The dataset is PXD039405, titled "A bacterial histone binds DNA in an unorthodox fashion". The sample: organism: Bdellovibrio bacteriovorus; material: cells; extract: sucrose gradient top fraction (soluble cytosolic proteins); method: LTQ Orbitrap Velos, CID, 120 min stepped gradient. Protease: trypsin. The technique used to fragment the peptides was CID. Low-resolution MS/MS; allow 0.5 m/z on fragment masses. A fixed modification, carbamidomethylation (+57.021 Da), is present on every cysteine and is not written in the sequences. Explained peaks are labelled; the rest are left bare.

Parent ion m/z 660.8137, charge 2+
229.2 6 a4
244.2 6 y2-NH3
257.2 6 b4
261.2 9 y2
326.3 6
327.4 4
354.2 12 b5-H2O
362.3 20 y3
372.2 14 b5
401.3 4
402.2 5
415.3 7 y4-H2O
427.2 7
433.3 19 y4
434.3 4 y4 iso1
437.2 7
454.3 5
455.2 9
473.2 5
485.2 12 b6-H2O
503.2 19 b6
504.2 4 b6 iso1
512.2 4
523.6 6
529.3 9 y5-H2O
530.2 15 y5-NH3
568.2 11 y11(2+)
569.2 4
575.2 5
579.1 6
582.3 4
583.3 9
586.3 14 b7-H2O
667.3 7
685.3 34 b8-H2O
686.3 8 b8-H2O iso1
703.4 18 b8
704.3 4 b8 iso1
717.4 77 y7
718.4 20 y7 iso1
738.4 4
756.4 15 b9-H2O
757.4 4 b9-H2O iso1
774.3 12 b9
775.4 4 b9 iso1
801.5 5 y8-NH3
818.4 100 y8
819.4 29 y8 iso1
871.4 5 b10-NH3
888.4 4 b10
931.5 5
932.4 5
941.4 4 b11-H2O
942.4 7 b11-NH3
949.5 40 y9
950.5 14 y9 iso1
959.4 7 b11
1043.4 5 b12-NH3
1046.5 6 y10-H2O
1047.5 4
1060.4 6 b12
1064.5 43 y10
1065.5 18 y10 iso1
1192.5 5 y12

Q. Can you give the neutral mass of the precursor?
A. 1319.613 Da, the result of (m/z minus 1.00728) times 2.

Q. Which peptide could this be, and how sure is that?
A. {"GAGADMTVANATNK": "very strong, 99%"}

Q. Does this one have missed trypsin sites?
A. No.

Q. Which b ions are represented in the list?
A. b4, b5, b6, b8, b9, b10, b11 and b12.

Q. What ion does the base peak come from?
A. The ion y8 gives the peak at m/z 818.4; it corresponds to the last 8 residues (TVANATNK), charge 1+.